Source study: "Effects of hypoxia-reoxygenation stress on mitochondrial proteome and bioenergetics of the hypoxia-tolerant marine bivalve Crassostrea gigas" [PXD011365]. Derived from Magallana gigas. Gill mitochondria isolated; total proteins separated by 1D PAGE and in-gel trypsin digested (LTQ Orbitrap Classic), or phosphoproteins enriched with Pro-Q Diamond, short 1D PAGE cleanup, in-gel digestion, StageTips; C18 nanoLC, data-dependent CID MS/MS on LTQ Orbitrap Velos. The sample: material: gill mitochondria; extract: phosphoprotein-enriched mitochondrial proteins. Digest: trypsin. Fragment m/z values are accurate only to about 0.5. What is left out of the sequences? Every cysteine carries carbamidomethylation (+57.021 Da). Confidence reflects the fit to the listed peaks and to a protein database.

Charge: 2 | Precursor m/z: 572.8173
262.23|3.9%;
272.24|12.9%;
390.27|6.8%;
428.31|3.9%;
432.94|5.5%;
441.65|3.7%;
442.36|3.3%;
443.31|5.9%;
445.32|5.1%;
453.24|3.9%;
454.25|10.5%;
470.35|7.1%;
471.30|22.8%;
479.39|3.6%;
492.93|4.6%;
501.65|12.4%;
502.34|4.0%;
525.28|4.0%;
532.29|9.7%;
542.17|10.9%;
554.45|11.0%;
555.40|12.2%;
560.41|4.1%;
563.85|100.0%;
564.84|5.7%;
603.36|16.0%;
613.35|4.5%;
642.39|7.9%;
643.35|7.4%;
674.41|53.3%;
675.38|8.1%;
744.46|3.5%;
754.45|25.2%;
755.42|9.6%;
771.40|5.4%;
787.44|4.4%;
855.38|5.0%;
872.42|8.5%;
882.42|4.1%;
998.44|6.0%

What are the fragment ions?
y4-17	428.31
a5	443.31
y4	445.32
b5-18	453.24
b5-17	454.25
b5	471.30
y10^2	501.65
b6-17	525.28
y5	532.29
b6	542.17
prec-18^2	563.85
y6	603.36
b7	613.35
y7	674.41
y7 iso1	675.38
y8	787.44
b11	998.44

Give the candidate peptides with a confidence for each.
AATNIAASNALK
Reliability: 99%

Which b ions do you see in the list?
b5, b6, b7 and b11.

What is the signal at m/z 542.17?
Assignment for m/z 542.17: b6, i.e. the first 6 residues (AATNIA), charge 1+.